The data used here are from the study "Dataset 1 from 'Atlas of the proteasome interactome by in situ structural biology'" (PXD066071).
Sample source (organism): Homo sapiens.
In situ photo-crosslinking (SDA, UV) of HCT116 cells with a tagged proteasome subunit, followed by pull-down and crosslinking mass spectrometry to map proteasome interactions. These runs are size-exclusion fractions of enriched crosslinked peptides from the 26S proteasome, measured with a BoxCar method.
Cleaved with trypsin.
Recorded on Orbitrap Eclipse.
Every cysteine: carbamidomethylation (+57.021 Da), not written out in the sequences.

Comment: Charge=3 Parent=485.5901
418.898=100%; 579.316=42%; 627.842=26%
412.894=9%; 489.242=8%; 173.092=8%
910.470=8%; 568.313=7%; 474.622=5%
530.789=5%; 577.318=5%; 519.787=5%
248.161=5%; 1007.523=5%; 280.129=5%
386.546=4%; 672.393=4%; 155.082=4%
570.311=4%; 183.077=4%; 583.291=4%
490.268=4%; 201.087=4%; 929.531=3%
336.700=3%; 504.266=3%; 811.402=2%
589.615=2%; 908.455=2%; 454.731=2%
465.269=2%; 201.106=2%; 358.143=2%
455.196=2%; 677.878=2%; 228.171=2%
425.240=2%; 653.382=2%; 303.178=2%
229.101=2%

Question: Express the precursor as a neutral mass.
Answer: A neutral mass of 1453.748 Da follows from (m/z − 1.00728) × 3.

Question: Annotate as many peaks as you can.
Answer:
ion	m/z
y2 +KT	248.161
y6	672.393
y6²⁺	336.700
y8 +EK	929.531
y8²⁺	465.269
y9²⁺ +M	530.789
y10²⁺ +P	579.316
y10³⁺	386.546
y11²⁺ +P	627.842
y11³⁺	418.898
b2 +EA	201.087
y10-H2O²⁺	570.311
b2-H2O	183.077
b3-H2O	280.129
a2	173.092
internal PME	358.143
internal PEVV	425.240
internal PPME	455.196
internal PPMEK	583.291

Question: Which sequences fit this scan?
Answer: EAPPMEKPEVVKT
Conf.: near certain